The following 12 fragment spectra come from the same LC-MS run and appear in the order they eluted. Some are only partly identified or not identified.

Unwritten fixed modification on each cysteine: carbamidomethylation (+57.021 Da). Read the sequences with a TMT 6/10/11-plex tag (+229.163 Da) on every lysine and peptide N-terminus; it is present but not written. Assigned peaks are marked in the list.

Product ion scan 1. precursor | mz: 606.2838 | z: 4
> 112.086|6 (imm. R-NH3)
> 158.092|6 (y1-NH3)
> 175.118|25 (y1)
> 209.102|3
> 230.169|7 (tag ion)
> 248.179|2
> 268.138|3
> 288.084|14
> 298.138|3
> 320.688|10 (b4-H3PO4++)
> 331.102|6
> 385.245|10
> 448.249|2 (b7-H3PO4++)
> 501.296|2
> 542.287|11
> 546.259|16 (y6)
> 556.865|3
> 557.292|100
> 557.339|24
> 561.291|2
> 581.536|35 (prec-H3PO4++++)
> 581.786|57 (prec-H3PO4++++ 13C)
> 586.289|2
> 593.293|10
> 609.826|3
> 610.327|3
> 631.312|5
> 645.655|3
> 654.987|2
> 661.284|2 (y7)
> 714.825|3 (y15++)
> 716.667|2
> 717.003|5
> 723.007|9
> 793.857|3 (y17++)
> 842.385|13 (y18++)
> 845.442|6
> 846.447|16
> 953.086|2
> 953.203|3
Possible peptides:
* ANS[Phospho]RPASPSRPSGGEDGGAADR via the M+1 peak | 0.85
Mods: phosphorylation on S3 | Molecular formula: C90[13C]4H155N33[15N]O39P | From protein: Uncharacterized protein (CHLRE_04g228550v5, A0A2K3DUU5) | Order not shown by the fragments: A1-R4, A6-S7, P8-E15, G17-D21

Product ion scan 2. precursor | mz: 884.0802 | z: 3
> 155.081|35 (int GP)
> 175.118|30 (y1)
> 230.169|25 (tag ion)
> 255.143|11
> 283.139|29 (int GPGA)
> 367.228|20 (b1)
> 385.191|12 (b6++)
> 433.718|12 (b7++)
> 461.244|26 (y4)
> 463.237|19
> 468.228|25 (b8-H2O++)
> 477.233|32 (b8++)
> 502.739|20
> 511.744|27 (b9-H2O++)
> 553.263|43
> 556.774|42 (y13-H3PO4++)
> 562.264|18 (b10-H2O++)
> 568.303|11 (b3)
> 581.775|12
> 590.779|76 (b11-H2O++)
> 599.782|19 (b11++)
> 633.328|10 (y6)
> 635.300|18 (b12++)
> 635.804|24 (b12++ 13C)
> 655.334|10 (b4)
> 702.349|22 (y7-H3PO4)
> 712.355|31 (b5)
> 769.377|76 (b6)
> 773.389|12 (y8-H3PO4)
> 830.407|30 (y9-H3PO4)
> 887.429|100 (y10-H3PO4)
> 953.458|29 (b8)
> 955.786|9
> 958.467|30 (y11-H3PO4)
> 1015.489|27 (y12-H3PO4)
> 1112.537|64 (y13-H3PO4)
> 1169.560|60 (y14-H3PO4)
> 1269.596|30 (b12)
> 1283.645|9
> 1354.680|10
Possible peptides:
* HSNSGGPSSTGALGPGAGGAS[Phospho]ATSAQR via the M+1 peak | 0.90
* HSNSGGPSSTGALGPGAGGASAT[Phospho]SAQR via the M+1 peak | 0.05
Mods: phosphorylation on S21 | Molecular formula: C100[13C]4H171N35[15N]O43P | From protein: Uncharacterized protein (CHLRE_13g564500v5, A0A2K3CZ84) | Order not shown by the fragments: S2-N3, S9-G11, L13-S21, A22-T23, S24-Q26

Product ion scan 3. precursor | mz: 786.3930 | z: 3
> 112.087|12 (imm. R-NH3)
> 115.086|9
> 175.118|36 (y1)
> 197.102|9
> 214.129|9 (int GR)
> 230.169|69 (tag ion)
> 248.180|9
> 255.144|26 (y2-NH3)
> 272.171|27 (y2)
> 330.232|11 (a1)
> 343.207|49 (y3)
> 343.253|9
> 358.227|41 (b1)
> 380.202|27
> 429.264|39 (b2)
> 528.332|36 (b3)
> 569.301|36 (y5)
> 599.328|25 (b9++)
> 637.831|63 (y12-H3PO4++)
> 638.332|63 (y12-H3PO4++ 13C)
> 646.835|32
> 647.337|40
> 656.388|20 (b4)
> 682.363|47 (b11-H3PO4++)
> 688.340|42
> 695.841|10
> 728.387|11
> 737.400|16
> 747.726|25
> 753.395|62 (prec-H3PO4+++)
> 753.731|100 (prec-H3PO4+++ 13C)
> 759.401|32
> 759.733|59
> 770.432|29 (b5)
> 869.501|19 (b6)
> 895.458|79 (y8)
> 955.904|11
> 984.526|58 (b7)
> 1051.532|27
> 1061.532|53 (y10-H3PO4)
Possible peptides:
* QAVQNVDGRPS[Phospho]PTQPEAPR via the M+1 peak | 0.99
Mods: phosphorylation on S11 | Molecular formula: C93[13C]4H160N30[15N]O35P | From protein: 1,3-beta-glucan synthase (CHLRE_03g198200v5, A0A2K3DYT3) | Order not shown by the fragments: G8-R9, P10-S11, P12-Q14, P15-E16

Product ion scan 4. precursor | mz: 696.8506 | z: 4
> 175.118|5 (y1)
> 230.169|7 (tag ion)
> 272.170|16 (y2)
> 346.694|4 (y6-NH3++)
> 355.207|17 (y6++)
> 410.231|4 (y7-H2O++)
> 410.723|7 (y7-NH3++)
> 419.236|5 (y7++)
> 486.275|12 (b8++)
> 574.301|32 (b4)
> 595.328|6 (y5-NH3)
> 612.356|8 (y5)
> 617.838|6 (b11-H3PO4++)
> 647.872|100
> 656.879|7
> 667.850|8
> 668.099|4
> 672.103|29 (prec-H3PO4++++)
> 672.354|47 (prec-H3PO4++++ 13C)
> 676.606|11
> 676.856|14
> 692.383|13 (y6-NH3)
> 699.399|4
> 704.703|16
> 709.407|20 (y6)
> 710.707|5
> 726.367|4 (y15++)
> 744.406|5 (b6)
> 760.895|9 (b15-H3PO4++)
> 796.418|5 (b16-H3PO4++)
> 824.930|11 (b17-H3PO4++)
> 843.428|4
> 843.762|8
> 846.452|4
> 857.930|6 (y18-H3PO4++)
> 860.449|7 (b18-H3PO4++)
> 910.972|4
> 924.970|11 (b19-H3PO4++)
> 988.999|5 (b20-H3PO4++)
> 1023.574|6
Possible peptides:
* SAADLGARPPS[Phospho]AGTGAGAEQPPSRPR via the M+1 peak | 0.98
Mods: phosphorylation on S11 | Molecular formula: C110[13C]4H189N37[15N]O41P | From protein: Fibrocystin-L (CHLRE_07g340450v5, A0A2K3DKH4) | Order not shown by the fragments: S1-D4, L5-G6, A7-R8, P9-S11, A12-E19, P22-R24

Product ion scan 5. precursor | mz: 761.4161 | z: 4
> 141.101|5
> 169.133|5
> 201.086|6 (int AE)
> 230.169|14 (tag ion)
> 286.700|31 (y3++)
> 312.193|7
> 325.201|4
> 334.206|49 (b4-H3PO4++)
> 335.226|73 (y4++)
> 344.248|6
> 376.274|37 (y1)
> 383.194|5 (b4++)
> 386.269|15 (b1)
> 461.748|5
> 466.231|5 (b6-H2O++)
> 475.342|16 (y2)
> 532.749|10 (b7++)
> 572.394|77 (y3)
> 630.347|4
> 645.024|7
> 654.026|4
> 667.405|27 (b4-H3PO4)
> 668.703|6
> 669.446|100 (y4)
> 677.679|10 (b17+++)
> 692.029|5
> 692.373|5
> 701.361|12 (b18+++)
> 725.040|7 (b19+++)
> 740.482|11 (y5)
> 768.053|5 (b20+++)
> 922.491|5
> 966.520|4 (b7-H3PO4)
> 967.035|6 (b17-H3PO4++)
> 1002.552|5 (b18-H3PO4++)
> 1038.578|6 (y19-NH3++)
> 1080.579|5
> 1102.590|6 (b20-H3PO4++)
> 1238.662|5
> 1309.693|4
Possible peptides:
* RPTT[Phospho]PSN[Deamidated]GKPGAAAGAGAAEAPPVK via the M+1 peak | 0.90
Mods: phosphorylation on T4 and deamidation on N7 | Molecular formula: C121[13C]12H221N33[15N]3O42P | From protein: Flagellar associated protein (CHLRE_09g387689v5, A0A2K3DDV4) | Order not shown by the fragments: P2-T4, P5-N7, G8-G17

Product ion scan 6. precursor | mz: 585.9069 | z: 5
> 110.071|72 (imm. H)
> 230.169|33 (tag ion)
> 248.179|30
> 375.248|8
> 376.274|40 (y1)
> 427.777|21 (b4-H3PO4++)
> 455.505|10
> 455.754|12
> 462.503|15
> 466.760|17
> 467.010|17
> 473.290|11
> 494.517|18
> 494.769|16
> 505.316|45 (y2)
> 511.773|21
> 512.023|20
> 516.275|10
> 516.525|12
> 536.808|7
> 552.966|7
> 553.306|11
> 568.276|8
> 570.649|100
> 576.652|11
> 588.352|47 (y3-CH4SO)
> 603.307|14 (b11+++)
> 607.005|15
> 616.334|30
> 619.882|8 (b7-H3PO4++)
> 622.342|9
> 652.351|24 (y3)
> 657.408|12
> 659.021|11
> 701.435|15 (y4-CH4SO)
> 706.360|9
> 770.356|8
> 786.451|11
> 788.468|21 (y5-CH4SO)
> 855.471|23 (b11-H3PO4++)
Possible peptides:
* KT[Phospho]PSLRDQPMDHQSLM[Oxidation]EK via the M+1 peak | 0.45
* KTPS[Phospho]LRDQPMDHQSLM[Oxidation]EK via the M+1 peak | 0.40

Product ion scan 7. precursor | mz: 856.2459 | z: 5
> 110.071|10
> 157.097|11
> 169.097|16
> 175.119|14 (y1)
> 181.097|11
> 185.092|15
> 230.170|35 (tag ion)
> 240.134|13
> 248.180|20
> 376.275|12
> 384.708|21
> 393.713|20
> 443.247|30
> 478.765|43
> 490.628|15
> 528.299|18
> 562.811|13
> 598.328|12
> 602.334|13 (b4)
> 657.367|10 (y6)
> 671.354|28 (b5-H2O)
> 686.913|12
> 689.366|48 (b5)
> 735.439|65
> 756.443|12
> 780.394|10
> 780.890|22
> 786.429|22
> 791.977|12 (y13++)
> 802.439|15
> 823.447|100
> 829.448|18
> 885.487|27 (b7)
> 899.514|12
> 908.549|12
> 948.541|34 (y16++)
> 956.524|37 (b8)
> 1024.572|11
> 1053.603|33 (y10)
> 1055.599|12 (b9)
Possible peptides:
* ATEASPVAVSAAAESPSPASTTS[Phospho]PSEATKPTVVVAQPSR via the M+2 peak | 0.20
* ATEASPVAVSAAAES[Phospho]PSPASTTSPSEATKPTVVVAQPSR via the M+2 peak | 0.20
* ATEASPVAVSAAAESPS[Phospho]PASTTSPSEATKPTVVVAQPSR via the M+2 peak | 0.20
* ATEASPVAVS[Phospho]AAAESPSPASTTSPSEATKPTVVVAQPSR via the M+2 peak | 0.10

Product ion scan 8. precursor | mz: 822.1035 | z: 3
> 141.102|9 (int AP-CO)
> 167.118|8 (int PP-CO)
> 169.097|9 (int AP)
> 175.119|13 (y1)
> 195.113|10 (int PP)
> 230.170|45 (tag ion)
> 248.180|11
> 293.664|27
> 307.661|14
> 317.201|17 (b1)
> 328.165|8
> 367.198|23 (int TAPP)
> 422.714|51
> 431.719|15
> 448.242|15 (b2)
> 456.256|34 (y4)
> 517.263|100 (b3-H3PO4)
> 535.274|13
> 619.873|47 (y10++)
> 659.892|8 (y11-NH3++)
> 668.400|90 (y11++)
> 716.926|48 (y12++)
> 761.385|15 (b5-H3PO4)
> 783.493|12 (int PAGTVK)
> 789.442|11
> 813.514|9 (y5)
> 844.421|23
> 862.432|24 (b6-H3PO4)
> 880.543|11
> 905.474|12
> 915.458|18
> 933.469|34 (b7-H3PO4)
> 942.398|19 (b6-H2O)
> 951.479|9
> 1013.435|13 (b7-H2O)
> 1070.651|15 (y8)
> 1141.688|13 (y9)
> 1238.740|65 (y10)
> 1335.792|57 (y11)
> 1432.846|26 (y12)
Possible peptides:
* SMS[Phospho]PFTAPPPAGTVKPPSR via the M+1 peak | 0.99
Mods: phosphorylation on S3 | Molecular formula: C102[13C]8H178N25[15N]2O32PS | Order not shown by the fragments: S3-A7, G12-V14, P16-S18

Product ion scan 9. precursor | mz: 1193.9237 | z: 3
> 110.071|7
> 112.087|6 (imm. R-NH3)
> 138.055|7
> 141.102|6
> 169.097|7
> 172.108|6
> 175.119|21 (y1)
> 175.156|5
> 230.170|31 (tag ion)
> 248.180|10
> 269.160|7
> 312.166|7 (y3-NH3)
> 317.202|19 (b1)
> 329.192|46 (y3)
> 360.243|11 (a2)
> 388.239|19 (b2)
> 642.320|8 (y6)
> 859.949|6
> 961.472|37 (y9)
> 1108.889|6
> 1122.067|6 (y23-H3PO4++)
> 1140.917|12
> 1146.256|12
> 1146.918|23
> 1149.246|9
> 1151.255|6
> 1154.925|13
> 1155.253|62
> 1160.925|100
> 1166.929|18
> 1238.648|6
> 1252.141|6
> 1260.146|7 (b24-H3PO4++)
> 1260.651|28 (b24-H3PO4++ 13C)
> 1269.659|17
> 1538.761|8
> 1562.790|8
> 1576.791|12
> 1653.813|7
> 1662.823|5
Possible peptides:
* SAPAYTFGGRPGS[Phospho]TRPPLGPGPADYGVPSEPGR via the M+2 peak | 0.20
* SAPAYT[Phospho]FGGRPGSTRPPLGPGPADYGVPSEPGR via the M+2 peak | 0.20
* SAPAYTFGGRPGST[Phospho]RPPLGPGPADYGVPSEPGR via the M+2 peak | 0.15

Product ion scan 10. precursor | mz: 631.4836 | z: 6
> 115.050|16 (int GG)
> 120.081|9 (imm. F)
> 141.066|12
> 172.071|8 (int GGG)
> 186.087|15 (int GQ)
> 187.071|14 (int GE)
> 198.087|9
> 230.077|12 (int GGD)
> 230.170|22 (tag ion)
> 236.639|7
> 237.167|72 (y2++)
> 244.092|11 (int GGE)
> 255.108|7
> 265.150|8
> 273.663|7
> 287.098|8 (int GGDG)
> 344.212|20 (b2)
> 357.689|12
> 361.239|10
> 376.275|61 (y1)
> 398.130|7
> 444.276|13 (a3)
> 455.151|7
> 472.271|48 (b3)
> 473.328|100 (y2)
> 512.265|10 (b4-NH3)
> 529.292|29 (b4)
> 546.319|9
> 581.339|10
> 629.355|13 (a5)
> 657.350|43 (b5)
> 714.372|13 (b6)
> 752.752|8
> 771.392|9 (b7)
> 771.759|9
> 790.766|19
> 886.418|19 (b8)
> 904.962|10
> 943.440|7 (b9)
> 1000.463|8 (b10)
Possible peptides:
* GGQGQGGDGGEGGAGGGGATLDIFRPRPSAGFS[Phospho]APK via the M+2 peak | 0.40
* GGQGQGGDGGEGGAGGGGATLDIFRPRPS[Phospho]AGFSAPK via the M+2 peak | 0.30
* GGQGQGGDGGEGGAGGGGAT[Phospho]LDIFRPRPSAGFSAPK via the M+2 peak | 0.15
From protein: Flagellar associated protein (CHLRE_12g536600v5, A0A2K3D574)

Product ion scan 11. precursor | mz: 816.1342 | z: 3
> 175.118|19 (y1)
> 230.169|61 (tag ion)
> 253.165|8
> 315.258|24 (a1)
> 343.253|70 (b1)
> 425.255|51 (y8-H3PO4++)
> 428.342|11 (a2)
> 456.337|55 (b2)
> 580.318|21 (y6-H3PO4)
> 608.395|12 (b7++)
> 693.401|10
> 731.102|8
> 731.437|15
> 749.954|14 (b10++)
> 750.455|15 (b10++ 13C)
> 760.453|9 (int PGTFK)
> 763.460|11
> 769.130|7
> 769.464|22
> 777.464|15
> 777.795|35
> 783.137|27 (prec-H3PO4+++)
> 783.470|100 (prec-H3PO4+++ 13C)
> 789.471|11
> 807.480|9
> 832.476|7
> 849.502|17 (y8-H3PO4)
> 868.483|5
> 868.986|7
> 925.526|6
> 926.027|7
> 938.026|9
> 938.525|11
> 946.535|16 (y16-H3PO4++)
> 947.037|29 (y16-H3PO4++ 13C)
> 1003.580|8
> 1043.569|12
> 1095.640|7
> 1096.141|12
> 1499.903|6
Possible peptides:
* LLPGTFKPADLRPPS[Phospho]AAR via the M+1 peak | 0.90
Mods: phosphorylation on S15 | Molecular formula: C103[13C]8H184N27[15N]2O30P | From protein: Guanylate kinase 1 (CHLRE_08g377350v5, A0A2K3DHS7) | Order not shown by the fragments: P3-K7, P8-D10, L11-A17

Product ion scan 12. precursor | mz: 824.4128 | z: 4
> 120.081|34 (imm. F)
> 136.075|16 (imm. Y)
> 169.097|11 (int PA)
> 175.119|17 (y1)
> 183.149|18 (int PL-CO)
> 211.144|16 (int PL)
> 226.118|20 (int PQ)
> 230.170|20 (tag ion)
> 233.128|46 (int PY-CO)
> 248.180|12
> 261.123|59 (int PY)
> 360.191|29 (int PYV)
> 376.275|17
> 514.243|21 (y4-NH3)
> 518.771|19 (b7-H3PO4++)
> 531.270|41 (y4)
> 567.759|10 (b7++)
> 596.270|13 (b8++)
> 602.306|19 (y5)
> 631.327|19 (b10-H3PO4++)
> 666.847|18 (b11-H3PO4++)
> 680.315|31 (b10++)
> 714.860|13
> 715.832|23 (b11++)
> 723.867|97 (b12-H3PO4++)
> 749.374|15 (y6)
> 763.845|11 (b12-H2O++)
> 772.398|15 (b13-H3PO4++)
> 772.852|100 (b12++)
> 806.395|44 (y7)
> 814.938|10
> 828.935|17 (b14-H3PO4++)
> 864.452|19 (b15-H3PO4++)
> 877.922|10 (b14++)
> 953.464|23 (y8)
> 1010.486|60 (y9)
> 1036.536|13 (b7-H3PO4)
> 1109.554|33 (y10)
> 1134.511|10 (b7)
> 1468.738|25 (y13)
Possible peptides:
* T[Phospho]HRVSEDGPAANPLAPYVVGFGFAPQMR via the M+1 peak | 0.55
* THRVS[Phospho]EDGPAANPLAPYVVGFGFAPQMR via the M+1 peak | 0.45
From protein: AAA+ ATPase domain-containing protein (CHLRE_02g107350v5, A0A2K3E2Q0)

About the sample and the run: Taxon: Chlamydomonas reinhardtii. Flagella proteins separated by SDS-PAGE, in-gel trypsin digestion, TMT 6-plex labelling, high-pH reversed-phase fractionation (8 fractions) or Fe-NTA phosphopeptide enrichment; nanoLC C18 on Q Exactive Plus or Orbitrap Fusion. Peptides were produced with trypsin as the protease. These are HCD spectra.